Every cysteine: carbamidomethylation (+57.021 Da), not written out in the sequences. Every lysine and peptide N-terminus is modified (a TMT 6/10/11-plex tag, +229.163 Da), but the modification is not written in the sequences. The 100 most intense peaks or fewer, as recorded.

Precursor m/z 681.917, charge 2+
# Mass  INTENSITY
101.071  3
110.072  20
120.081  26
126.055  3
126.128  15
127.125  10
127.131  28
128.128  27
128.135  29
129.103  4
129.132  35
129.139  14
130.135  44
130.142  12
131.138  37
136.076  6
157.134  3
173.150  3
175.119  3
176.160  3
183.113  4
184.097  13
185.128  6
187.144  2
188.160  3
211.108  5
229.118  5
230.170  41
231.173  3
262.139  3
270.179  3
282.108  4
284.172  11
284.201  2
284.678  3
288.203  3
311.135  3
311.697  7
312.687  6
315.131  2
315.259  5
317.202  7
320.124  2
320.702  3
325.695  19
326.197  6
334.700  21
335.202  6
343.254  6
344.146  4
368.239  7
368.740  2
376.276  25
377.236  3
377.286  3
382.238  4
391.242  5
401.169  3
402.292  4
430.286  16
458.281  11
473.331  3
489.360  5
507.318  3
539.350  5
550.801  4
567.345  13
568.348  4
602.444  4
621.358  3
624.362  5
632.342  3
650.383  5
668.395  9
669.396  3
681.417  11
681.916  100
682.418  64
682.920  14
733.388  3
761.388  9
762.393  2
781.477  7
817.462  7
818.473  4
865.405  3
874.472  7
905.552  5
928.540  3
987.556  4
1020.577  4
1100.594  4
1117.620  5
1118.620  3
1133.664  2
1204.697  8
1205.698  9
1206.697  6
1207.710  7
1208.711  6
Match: LDSSELLK
Estimated probability: 99%
Mods: only the fixed ones; Theoretical neutral mass: 1361.8172 Da; Explained intensity: 59%; Bonds covered: 6 of 7; Species: Canis lupus; Measured neutral mass: 1361.819 Da; Order taken from the database: none
Annotated peaks: tag reporter at 126.128 | tag reporter at 127.125 | tag reporter at 127.131 | tag reporter at 128.128 | tag reporter at 128.135 | tag reporter at 129.132 | tag reporter at 129.139 | tag reporter at 130.135 | tag reporter at 130.142 | tag reporter at 131.138 | intact tag at 230.170 | intact tag isotope at 231.173 | a1 at 315.259 | b1 at 343.254 | y1 at 376.276 | a2 at 430.286 | b2 at 458.281 | y2 at 489.360 | y3 at 602.444 | b4 at 632.342 | precursor²⁺ at 681.916 | precursor²⁺ isotope at 682.418 | precursor²⁺ 2nd isotope at 682.920 | a5 at 733.388 | b5 at 761.388 | b5 isotope at 762.393 | b6 at 874.472 | y6 at 905.552 | b7 at 987.556 | y7 at 1020.577

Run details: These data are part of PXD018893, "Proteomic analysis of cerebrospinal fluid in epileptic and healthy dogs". The biological source of the sample is Canis lupus familiaris. Cerebrospinal fluid proteomes of healthy dogs, dogs with idiopathic epilepsy with or without antiepileptic medication, and dogs with seizures due to structural brain abnormalities were compared. Individual samples were TMT-labelled and multiplexed with a pooled internal standard. The sample: material: cerebrospinal fluid. Proteolytic enzyme: trypsin. The spectra were recorded on Q Exactive Plus.